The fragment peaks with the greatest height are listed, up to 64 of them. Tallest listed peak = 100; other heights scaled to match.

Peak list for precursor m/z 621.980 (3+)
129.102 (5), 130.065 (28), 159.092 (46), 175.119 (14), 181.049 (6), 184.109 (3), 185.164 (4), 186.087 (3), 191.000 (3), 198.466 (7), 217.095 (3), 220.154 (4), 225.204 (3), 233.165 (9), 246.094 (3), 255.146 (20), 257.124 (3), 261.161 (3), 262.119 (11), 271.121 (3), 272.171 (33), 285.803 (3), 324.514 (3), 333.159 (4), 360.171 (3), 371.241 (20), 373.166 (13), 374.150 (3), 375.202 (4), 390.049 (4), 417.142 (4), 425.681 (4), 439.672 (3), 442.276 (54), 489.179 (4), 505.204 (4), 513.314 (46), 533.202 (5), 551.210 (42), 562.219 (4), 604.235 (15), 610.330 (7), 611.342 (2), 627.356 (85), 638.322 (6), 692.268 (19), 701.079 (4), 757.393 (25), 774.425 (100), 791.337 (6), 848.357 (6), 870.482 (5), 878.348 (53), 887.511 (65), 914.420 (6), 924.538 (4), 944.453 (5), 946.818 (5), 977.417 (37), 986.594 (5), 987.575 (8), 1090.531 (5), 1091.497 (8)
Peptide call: M[Oxidation]KDDWWVIFNAAVPR, probability 99%
Calculated mass: 1862.9138 Da
Explained intensity: 74%
Bonds covered: 10 of 14
Source protein: Transcriptional repressor Tup1 N-terminal domain-containing protein (SMACR_07111, A0A8S8ZQ94)
Protein positions: 273-287
Protein's organism: Sordaria macrospora
Stretches of unproven order: M1-W5
Identified fragments: y1+ 175.119 | y2+ 272.171 | y3+ 371.241 | y4+ 442.276 | y5+ 513.314 | y6+ 627.356 | y7+ 774.425 | y8+ 887.511 | b5+ 692.268 | b6+ 878.348 | b7+ 977.417 | y2-NH3+ 255.146 | y6-NH3+ 610.330 | y7-NH3+ 757.393 | y8-NH3+ 870.482 | int(NA) 186.087 | int(IF-CO) 233.165 | int(NAA) 257.124 | int(IF) 261.161 | int(FN) 262.119 | int(WW) 373.166 | int(IFN) 375.202 | int(DDW) 417.142 | immonium W 159.092

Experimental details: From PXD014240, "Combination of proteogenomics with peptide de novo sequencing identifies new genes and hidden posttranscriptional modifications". Origin (species): Sordaria macrospora. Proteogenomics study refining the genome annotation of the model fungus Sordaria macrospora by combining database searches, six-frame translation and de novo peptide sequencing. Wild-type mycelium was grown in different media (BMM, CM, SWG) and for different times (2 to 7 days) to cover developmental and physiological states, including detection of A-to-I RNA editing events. Sample details: strain: R19027 (wild type); genotype: wild type; genome: PRJNA391581; material: mycelium; time: 7 days; medium: BMM liquid medium; method: trypsin digestion, pH 8. Digestion: trypsin.